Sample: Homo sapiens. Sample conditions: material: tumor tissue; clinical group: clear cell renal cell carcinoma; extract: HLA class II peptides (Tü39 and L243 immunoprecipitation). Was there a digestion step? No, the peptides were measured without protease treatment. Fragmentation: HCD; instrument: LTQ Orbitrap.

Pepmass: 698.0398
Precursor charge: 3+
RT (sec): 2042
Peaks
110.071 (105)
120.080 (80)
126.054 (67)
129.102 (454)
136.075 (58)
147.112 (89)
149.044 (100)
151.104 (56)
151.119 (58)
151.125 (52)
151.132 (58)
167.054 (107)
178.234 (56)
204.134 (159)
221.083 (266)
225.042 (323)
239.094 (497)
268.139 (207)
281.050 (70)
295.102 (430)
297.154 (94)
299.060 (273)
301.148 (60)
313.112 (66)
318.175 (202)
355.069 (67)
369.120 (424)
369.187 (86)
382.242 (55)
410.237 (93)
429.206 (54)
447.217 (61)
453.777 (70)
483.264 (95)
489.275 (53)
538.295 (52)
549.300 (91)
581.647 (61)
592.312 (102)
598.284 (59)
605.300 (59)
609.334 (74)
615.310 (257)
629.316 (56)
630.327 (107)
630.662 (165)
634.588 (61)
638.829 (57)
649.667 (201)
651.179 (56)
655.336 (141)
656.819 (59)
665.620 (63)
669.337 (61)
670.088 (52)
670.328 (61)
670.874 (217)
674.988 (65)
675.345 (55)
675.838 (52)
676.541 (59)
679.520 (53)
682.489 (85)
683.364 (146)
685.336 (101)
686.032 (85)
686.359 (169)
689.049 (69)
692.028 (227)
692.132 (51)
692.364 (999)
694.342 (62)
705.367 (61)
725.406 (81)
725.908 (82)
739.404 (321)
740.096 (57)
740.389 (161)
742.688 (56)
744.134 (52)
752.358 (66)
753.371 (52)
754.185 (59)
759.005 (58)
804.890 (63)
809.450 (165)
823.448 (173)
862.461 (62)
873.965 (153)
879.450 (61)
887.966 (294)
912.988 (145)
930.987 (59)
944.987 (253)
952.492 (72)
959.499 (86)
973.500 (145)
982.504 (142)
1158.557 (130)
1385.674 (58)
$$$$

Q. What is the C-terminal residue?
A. Lysine, symbol K.

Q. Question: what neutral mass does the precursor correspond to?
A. 2091.098 Da, found by subtracting 1.00728 from the m/z and multiplying the difference by 3.

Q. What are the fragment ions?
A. {"y1": 147.112, "y2": 204.134, "y3": 318.175, "y4": 447.217, "y6": 615.310, "y7": 752.358, "y10": 1158.557, "y11++": 629.316, "y12": 1385.674, "y15++": 862.461, "y16++": 912.988, "b2": 268.139, "b3": 369.187, "b9++": 549.300, "b11++": 670.874, "b12++": 739.404, "b14++": 823.448, "b15++": 887.966, "b16++": 944.987, "b17++": 973.500, "y1-H2O": 129.102, "y3-NH3": 301.148, "y4-H2O": 429.206, "y6-NH3": 598.284, "b15-NH3++": 879.450, "parent-H2O+++": 692.028, "parent-NH3+++": 692.364, "H immonium": 110.071, "Y immonium": 136.075}

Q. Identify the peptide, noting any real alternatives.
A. [-17.0265]-QRTPKIQVYSRHPAENGK - 99%

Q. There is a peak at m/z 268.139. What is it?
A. m/z 268.139 = b2; the first 2 residues (QR), charge 1+.

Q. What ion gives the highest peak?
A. mz=692.364; ion=parent-NH3+++; description=the whole peptide after loss of ammonia